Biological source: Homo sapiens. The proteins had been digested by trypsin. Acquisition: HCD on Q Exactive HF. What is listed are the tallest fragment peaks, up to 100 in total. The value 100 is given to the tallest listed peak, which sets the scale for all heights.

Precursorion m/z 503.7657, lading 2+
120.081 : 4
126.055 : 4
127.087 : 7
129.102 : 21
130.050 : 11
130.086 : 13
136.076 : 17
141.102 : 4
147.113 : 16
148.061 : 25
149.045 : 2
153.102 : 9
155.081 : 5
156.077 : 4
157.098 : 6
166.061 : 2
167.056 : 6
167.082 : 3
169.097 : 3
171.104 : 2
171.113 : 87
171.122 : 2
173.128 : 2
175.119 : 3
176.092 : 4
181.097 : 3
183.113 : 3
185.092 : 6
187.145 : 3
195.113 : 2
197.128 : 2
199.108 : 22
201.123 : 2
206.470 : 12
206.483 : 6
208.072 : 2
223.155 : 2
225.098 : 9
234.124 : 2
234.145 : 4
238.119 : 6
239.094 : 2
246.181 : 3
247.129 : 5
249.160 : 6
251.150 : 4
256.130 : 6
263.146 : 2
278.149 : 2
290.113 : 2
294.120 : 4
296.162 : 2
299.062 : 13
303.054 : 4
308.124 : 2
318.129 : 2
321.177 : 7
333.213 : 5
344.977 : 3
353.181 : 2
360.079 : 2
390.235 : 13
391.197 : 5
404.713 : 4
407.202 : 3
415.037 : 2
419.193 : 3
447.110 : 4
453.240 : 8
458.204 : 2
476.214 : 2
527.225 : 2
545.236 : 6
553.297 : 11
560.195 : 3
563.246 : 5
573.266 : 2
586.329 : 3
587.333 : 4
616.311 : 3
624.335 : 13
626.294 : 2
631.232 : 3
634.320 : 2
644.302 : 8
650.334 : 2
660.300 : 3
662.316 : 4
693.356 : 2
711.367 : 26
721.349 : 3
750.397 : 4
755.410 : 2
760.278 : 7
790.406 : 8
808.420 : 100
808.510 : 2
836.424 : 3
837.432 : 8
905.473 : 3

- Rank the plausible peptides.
  TPPSAYGSVK
Match probability: 0.99

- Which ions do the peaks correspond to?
  129.10 y1-H2O; 130.09 y1-NH3; 136.08 imm(Y); 147.11 y1; 157.10 internal PS-CO; 167.08 internal PS-H2O; 171.11 a2; 181.10 b2-H2O; 185.09 internal PS; 195.11 internal PP; 199.11 b2; 238.12 internal PSA-H2O; 246.18 y2; 256.13 internal PSA; 278.15 b3-H2O; 290.11 internal YGS-H2O; 296.16 b3; 308.12 internal YGS; 333.21 y3; 353.18 internal PPSA; 390.24 y4; 404.71 y8++; 419.19 internal PSAY; 453.24 y9++; 476.21 internal PSAYG; 553.30 y5; 563.25 internal PSAYGS; 573.27 internal PPSAYG; 624.34 y6; 693.36 y7-H2O; 711.37 y7; 790.41 y8-H2O; 808.42 y8; 905.47 y9

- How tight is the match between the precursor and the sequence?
  Error in ppm: +3.7 (calculated m/z 503.7638).